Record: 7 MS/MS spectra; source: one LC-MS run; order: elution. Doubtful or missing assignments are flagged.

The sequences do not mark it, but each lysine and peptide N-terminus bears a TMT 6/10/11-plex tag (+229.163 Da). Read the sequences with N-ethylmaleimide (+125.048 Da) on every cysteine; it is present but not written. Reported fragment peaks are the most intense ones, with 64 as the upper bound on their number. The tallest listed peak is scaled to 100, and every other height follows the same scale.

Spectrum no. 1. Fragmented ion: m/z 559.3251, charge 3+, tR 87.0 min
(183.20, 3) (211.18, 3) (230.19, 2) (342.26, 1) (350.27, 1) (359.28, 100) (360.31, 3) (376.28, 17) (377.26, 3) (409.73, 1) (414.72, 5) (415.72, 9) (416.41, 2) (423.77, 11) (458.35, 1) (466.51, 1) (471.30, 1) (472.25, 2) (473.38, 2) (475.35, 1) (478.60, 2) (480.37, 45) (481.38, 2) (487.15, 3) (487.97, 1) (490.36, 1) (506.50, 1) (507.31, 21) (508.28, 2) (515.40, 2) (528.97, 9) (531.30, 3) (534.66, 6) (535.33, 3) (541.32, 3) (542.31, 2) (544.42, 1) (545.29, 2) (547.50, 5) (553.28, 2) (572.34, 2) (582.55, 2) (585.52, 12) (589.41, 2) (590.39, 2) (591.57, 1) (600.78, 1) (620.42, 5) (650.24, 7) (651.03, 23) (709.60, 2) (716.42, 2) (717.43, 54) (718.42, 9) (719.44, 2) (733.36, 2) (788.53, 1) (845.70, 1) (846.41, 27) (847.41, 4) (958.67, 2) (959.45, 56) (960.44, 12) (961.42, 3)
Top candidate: SSCTIIPLMK
How sure: 99%
Matched intensity: 81%
Fragment matches:
(183.20, 3)(?) (211.18, 3)(?) (230.19, 2)(?) (342.26, 1)(?) (350.27, 1)(?) (359.28, 100)(y4 2+ or y1-NH3) (360.31, 3)(?) (376.28, 17)(y1) (377.26, 3)(y1 isotope) (409.73, 1)(?) (414.72, 5)(b5-H2O 2+) (415.72, 9)(y5 2+) (416.41, 2)(?) (423.77, 11)(b5 2+) (458.35, 1)(?) (466.51, 1)(?) (471.30, 1)(?) (472.25, 2)(?) (473.38, 2)(?) (475.35, 1)(?) (478.60, 2)(?) (480.37, 45)(b6 2+) (481.38, 2)(?) (487.15, 3)(?) (487.97, 1)(?) (490.36, 1)(?) (506.50, 1)(?) (507.31, 21)(y2) (508.28, 2)(y2 isotope) (515.40, 2)(?) (528.97, 9)(b7 2+) (531.30, 3)(?) (534.66, 6)(?) (535.33, 3)(?) (541.32, 3)(?) (542.31, 2)(?) (544.42, 1)(?) (545.29, 2)(?) (547.50, 5)(?) (553.28, 2)(?) (572.34, 2)(?) (582.55, 2)(?) (585.52, 12)(b8 2+) (589.41, 2)(?) (590.39, 2)(?) (591.57, 1)(?) (600.78, 1)(?) (620.42, 5)(y3) (650.24, 7)(?) (651.03, 23)(b9 2+) (709.60, 2)(?) (716.42, 2)(?) (717.43, 54)(y4) (718.42, 9)(y4 isotope) (719.44, 2)(?) (733.36, 2)(b4) (788.53, 1)(?) (845.70, 1)(?) (846.41, 27)(b5) (847.41, 4)(b5 isotope) (958.67, 2)(?) (959.45, 56)(b6) (960.44, 12)(b6 isotope) (961.42, 3)(?)

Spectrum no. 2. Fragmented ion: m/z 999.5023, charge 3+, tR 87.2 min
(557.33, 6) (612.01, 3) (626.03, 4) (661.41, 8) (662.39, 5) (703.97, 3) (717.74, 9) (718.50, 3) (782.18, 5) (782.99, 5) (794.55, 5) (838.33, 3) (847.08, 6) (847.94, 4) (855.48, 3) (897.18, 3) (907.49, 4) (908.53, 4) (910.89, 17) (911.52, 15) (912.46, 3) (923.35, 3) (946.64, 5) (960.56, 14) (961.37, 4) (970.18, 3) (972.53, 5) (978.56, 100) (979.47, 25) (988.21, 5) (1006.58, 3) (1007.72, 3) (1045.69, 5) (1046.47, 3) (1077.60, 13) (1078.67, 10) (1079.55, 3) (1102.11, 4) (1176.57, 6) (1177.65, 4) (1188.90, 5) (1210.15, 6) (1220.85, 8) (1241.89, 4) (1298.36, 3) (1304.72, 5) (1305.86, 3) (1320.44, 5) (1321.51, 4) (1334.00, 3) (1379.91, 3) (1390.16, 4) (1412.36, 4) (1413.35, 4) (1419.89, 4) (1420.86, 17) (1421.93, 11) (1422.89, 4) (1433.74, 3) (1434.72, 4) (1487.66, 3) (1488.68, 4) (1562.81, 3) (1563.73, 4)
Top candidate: VADECIQIM(+15.99)GGMGFMKEPGVER
How sure: 35%
Fragment matches:
(557.33, 6)(y5) (612.01, 3)(?) (626.03, 4)(?) (661.41, 8)(?) (662.39, 5)(?) (703.97, 3)(?) (717.74, 9)(?) (718.50, 3)(?) (782.18, 5)(?) (782.99, 5)(?) (794.55, 5)(?) (838.33, 3)(?) (847.08, 6)(?) (847.94, 4)(?) (855.48, 3)(?) (897.18, 3)(?) (907.49, 4)(?) (908.53, 4)(?) (910.89, 17)(?) (911.52, 15)(?) (912.46, 3)(?) (923.35, 3)(?) (946.64, 5)(?) (960.56, 14)(?) (961.37, 4)(?) (970.18, 3)(?) (972.53, 5)(?) (978.56, 100)(?) (979.47, 25)(?) (988.21, 5)(?) (1006.58, 3)(y16 2+) (1007.72, 3)(?) (1045.69, 5)(?) (1046.47, 3)(?) (1077.60, 13)(?) (1078.67, 10)(?) (1079.55, 3)(?) (1102.11, 4)(?) (1176.57, 6)(?) (1177.65, 4)(?) (1188.90, 5)(?) (1210.15, 6)(?) (1220.85, 8)(b17 2+) (1241.89, 4)(?) (1298.36, 3)(?) (1304.72, 5)(y9-NH3) (1305.86, 3)(y9-NH3 isotope) (1320.44, 5)(?) (1321.51, 4)(?) (1334.00, 3)(?) (1379.91, 3)(?) (1390.16, 4)(?) (1412.36, 4)(?) (1413.35, 4)(?) (1419.89, 4)(?) (1420.86, 17)(?) (1421.93, 11)(?) (1422.89, 4)(?) (1433.74, 3)(?) (1434.72, 4)(?) (1487.66, 3)(b11) (1488.68, 4)(b11 isotope) (1562.81, 3)(?) (1563.73, 4)(?)

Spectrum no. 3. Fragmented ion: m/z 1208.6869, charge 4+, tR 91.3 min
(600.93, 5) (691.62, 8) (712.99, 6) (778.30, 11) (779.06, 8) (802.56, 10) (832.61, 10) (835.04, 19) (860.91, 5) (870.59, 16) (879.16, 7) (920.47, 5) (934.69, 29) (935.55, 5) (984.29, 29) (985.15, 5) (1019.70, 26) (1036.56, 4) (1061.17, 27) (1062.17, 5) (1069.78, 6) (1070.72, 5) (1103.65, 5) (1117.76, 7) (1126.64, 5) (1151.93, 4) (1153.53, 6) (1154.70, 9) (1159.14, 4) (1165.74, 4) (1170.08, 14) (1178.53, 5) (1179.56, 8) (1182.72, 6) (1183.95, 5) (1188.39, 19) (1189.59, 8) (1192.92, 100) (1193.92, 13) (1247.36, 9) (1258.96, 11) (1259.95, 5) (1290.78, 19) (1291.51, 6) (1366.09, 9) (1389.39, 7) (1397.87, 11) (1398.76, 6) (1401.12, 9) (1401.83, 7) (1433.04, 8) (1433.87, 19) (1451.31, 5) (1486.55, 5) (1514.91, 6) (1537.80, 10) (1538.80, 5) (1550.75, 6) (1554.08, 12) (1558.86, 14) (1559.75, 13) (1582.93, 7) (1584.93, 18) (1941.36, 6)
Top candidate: QSKPVTTPEEIAQVATISANGDKDIGNIISDAM(+15.99)KK
How sure: 99%
Matched intensity: 38%
Fragment matches:
(600.93, 5)(b7 2+) (691.62, 8)(?) (712.99, 6)(?) (778.30, 11)(b10 2+) (779.06, 8)(?) (802.56, 10)(b3) (832.61, 10)(y11 2+) (835.04, 19)(b11 2+) (860.91, 5)(?) (870.59, 16)(b12 2+) (879.16, 7)(?) (920.47, 5)(?) (934.69, 29)(b13 2+ or y4-NH3) (935.55, 5)(?) (984.29, 29)(b14 2+) (985.15, 5)(?) (1019.70, 26)(b15 2+) (1036.56, 4)(?) (1061.17, 27)(?) (1062.17, 5)(?) (1069.78, 6)(?) (1070.72, 5)(?) (1103.65, 5)(?) (1117.76, 7)(?) (1126.64, 5)(?) (1151.93, 4)(?) (1153.53, 6)(y6) (1154.70, 9)(y15 2+) (1159.14, 4)(?) (1165.74, 4)(?) (1170.08, 14)(b18 2+) (1178.53, 5)(?) (1179.56, 8)(?) (1182.72, 6)(b7-H2O) (1183.95, 5)(?) (1188.39, 19)(?) (1189.59, 8)(?) (1192.92, 100)(?) (1193.92, 13)(?) (1247.36, 9)(y17 2+) (1258.96, 11)(?) (1259.95, 5)(?) (1290.78, 19)(y18 2+) (1291.51, 6)(?) (1366.09, 9)(?) (1389.39, 7)(?) (1397.87, 11)(y20 2+) (1398.76, 6)(?) (1401.12, 9)(?) (1401.83, 7)(?) (1433.04, 8)(?) (1433.87, 19)(?) (1451.31, 5)(?) (1486.55, 5)(?) (1514.91, 6)(?) (1537.80, 10)(b10-H2O or y23-H2O 2+) (1538.80, 5)(?) (1550.75, 6)(y10) (1554.08, 12)(?) (1558.86, 14)(?) (1559.75, 13)(?) (1582.93, 7)(?) (1584.93, 18)(b24 2+) (1941.36, 6)(b31 2+)

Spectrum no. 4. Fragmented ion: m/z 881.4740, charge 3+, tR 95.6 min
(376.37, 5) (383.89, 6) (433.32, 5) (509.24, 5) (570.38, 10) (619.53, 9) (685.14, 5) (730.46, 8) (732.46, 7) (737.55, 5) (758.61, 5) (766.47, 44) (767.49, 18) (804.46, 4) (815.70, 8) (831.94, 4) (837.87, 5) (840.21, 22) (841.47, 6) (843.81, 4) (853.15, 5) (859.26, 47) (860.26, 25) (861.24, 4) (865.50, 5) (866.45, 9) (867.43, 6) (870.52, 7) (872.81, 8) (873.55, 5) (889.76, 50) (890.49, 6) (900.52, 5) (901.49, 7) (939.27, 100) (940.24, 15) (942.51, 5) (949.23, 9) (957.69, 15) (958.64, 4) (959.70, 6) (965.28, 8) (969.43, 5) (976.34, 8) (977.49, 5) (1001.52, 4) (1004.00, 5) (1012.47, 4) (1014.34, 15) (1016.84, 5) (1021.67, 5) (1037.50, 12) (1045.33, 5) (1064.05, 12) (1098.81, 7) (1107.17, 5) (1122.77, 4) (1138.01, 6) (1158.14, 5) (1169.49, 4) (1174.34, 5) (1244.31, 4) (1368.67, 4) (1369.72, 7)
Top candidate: QNLYDLDEDDDIVVPVPPK
How sure: 70%
Fragment matches:
(376.37, 5)(y1) (383.89, 6)(?) (433.32, 5)(?) (509.24, 5)(?) (570.38, 10)(y3) (619.53, 9)(?) (685.14, 5)(?) (730.46, 8)(b4-H2O) (732.46, 7)(?) (737.55, 5)(?) (758.61, 5)(?) (766.47, 44)(y5) (767.49, 18)(y5 isotope) (804.46, 4)(?) (815.70, 8)(?) (831.94, 4)(?) (837.87, 5)(?) (840.21, 22)(b12 2+) (841.47, 6)(?) (843.81, 4)(?) (853.15, 5)(?) (859.26, 47)(?) (860.26, 25)(?) (861.24, 4)(?) (865.50, 5)(y6) (866.45, 9)(?) (867.43, 6)(?) (870.52, 7)(?) (872.81, 8)(?) (873.55, 5)(?) (889.76, 50)(b13 2+) (890.49, 6)(y14 2+) (900.52, 5)(?) (901.49, 7)(?) (939.27, 100)(b14 2+) (940.24, 15)(?) (942.51, 5)(?) (949.23, 9)(?) (957.69, 15)(?) (958.64, 4)(?) (959.70, 6)(?) (965.28, 8)(?) (969.43, 5)(?) (976.34, 8)(?) (977.49, 5)(?) (1001.52, 4)(?) (1004.00, 5)(?) (1012.47, 4)(?) (1014.34, 15)(?) (1016.84, 5)(?) (1021.67, 5)(?) (1037.50, 12)(b16 2+) (1045.33, 5)(?) (1064.05, 12)(?) (1098.81, 7)(?) (1107.17, 5)(?) (1122.77, 4)(?) (1138.01, 6)(?) (1158.14, 5)(?) (1169.49, 4)(?) (1174.34, 5)(?) (1244.31, 4)(?) (1368.67, 4)(?) (1369.72, 7)(?)

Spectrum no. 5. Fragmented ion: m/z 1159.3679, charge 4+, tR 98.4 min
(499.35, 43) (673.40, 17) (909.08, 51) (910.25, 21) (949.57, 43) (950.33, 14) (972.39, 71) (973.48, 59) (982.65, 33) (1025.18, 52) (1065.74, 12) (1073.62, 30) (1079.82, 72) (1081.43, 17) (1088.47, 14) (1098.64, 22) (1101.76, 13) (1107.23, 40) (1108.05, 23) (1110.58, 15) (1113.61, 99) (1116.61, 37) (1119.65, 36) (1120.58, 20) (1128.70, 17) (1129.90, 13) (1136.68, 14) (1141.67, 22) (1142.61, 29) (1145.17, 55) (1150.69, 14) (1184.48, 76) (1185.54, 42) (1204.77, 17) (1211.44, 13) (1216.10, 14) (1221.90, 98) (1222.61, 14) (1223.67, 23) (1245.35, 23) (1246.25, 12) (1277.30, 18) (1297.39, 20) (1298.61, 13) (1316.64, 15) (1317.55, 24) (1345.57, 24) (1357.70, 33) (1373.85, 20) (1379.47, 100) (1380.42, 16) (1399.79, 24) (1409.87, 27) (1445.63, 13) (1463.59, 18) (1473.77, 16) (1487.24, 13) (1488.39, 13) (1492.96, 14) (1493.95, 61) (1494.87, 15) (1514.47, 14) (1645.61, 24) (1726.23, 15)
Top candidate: ACYLSINPQKDEALETEKVQYTLPDGSTLDVGPAR
How sure: 99%
Matched intensity: 53%
Fragment matches:
(499.35, 43)(y5) (673.40, 17)(?) (909.08, 51)(b11 2+) (910.25, 21)(?) (949.57, 43)(b18 3+) (950.33, 14)(?) (972.39, 71)(y10) (973.48, 59)(?) (982.65, 33)(b19 3+) (1025.18, 52)(b20 3+) (1065.74, 12)(b14 2+) (1073.62, 30)(y18 2+) (1079.82, 72)(b21 3+) (1081.43, 17)(?) (1088.47, 14)(?) (1098.64, 22)(?) (1101.76, 13)(?) (1107.23, 40)(?) (1108.05, 23)(?) (1110.58, 15)(?) (1113.61, 99)(b22 3+) (1116.61, 37)(?) (1119.65, 36)(b7) (1120.58, 20)(b7 isotope) (1128.70, 17)(?) (1129.90, 13)(?) (1136.68, 14)(?) (1141.67, 22)(?) (1142.61, 29)(?) (1145.17, 55)(?) (1150.69, 14)(?) (1184.48, 76)(y12) (1185.54, 42)(y12 isotope) (1204.77, 17)(?) (1211.44, 13)(?) (1216.10, 14)(?) (1221.90, 98)(b25 3+) (1222.61, 14)(?) (1223.67, 23)(?) (1245.35, 23)(b17 2+) (1246.25, 12)(?) (1277.30, 18)(?) (1297.39, 20)(?) (1298.61, 13)(?) (1316.64, 15)(a9) (1317.55, 24)(?) (1345.57, 24)(y23 2+) (1357.70, 33)(?) (1373.85, 20)(?) (1379.47, 100)(b30 3+) (1380.42, 16)(?) (1399.79, 24)(?) (1409.87, 27)(y24 2+) (1445.63, 13)(y34 3+) (1463.59, 18)(?) (1473.77, 16)(b19 2+) (1487.24, 13)(?) (1488.39, 13)(?) (1492.96, 14)(?) (1493.95, 61)(?) (1494.87, 15)(?) (1514.47, 14)(?) (1645.61, 24)(?) (1726.23, 15)(b23 2+)

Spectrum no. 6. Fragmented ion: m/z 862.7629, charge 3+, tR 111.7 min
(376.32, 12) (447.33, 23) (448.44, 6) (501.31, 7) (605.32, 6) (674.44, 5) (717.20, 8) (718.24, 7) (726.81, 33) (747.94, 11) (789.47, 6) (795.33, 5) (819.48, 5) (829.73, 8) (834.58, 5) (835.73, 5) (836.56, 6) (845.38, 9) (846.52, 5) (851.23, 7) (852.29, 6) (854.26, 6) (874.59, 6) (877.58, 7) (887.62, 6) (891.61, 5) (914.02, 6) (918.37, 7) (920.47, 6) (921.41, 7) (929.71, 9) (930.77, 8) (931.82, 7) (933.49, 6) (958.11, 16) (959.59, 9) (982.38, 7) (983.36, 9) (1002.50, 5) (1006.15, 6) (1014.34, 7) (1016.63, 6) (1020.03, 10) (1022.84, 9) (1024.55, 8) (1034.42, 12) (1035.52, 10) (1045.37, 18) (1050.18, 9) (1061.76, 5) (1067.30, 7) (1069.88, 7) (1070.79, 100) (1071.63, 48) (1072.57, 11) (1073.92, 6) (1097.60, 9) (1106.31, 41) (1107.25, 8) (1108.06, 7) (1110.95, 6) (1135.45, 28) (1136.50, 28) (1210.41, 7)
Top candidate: FDSNCITPGTEFMDNLAK
How sure: 99%
Matched intensity: 38%
Fragment matches:
(376.32, 12)(y1) (447.33, 23)(y2) (448.44, 6)(y2 isotope) (501.31, 7)(?) (605.32, 6)(?) (674.44, 5)(y4) (717.20, 8)(?) (718.24, 7)(?) (726.81, 33)(y11 2+) (747.94, 11)(?) (789.47, 6)(y5) (795.33, 5)(?) (819.48, 5)(?) (829.73, 8)(?) (834.58, 5)(?) (835.73, 5)(?) (836.56, 6)(?) (845.38, 9)(?) (846.52, 5)(?) (851.23, 7)(?) (852.29, 6)(?) (854.26, 6)(?) (874.59, 6)(?) (877.58, 7)(?) (887.62, 6)(?) (891.61, 5)(?) (914.02, 6)(?) (918.37, 7)(?) (920.47, 6)(y6) (921.41, 7)(b5) (929.71, 9)(?) (930.77, 8)(?) (931.82, 7)(?) (933.49, 6)(?) (958.11, 16)(?) (959.59, 9)(?) (982.38, 7)(?) (983.36, 9)(?) (1002.50, 5)(?) (1006.15, 6)(?) (1014.34, 7)(?) (1016.63, 6)(?) (1020.03, 10)(?) (1022.84, 9)(?) (1024.55, 8)(?) (1034.42, 12)(b6) (1035.52, 10)(?) (1045.37, 18)(?) (1050.18, 9)(?) (1061.76, 5)(?) (1067.30, 7)(?) (1069.88, 7)(?) (1070.79, 100)(b16 2+) (1071.63, 48)(?) (1072.57, 11)(?) (1073.92, 6)(?) (1097.60, 9)(?) (1106.31, 41)(b17 2+) (1107.25, 8)(?) (1108.06, 7)(?) (1110.95, 6)(?) (1135.45, 28)(b7) (1136.50, 28)(?) (1210.41, 7)(?)

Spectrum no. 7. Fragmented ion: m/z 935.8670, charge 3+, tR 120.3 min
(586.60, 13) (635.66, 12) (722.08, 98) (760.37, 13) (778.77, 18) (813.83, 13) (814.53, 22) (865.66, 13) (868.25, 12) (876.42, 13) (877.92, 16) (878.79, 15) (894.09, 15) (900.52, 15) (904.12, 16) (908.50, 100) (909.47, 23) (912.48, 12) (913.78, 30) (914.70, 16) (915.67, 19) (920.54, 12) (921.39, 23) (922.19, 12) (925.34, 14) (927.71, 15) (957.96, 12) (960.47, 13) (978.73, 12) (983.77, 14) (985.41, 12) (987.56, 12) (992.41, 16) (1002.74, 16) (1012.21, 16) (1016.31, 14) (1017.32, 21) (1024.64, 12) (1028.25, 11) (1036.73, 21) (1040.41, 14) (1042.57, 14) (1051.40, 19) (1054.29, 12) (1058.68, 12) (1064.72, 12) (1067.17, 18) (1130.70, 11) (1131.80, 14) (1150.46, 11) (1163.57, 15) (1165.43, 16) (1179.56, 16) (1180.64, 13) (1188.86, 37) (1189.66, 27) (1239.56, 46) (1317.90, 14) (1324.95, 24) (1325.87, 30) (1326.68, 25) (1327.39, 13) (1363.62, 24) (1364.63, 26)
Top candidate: VTPSSKIVGDLAQFMVQNGLSR
How sure: 99%
Matched intensity: 26%
Fragment matches:
(586.60, 13)(?) (635.66, 12)(?) (722.08, 98)(b10 2+) (760.37, 13)(?) (778.77, 18)(?) (813.83, 13)(b12 2+) (814.53, 22)(?) (865.66, 13)(?) (868.25, 12)(?) (876.42, 13)(?) (877.92, 16)(b13 2+) (878.79, 15)(?) (894.09, 15)(?) (900.52, 15)(?) (904.12, 16)(?) (908.50, 100)(?) (909.47, 23)(?) (912.48, 12)(?) (913.78, 30)(?) (914.70, 16)(?) (915.67, 19)(?) (920.54, 12)(?) (921.39, 23)(?) (922.19, 12)(?) (925.34, 14)(?) (927.71, 15)(?) (957.96, 12)(?) (960.47, 13)(?) (978.73, 12)(?) (983.77, 14)(?) (985.41, 12)(?) (987.56, 12)(?) (992.41, 16)(?) (1002.74, 16)(?) (1012.21, 16)(?) (1016.31, 14)(?) (1017.32, 21)(b15 2+) (1024.64, 12)(?) (1028.25, 11)(?) (1036.73, 21)(?) (1040.41, 14)(?) (1042.57, 14)(?) (1051.40, 19)(y9) (1054.29, 12)(?) (1058.68, 12)(b6) (1064.72, 12)(?) (1067.17, 18)(?) (1130.70, 11)(b17 2+) (1131.80, 14)(?) (1150.46, 11)(?) (1163.57, 15)(?) (1165.43, 16)(?) (1179.56, 16)(y10) (1180.64, 13)(y10 isotope) (1188.86, 37)(y20 2+) (1189.66, 27)(?) (1239.56, 46)(y21 2+) (1317.90, 14)(?) (1324.95, 24)(?) (1325.87, 30)(?) (1326.68, 25)(?) (1327.39, 13)(?) (1363.62, 24)(y12) (1364.63, 26)(?)

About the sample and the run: Origin (species): Mus musculus. The digest was prepared with trypsin. Fragment spectra were generated by CID and measured on LTQ Orbitrap Velos. Fragment tolerance: 0.5 m/z.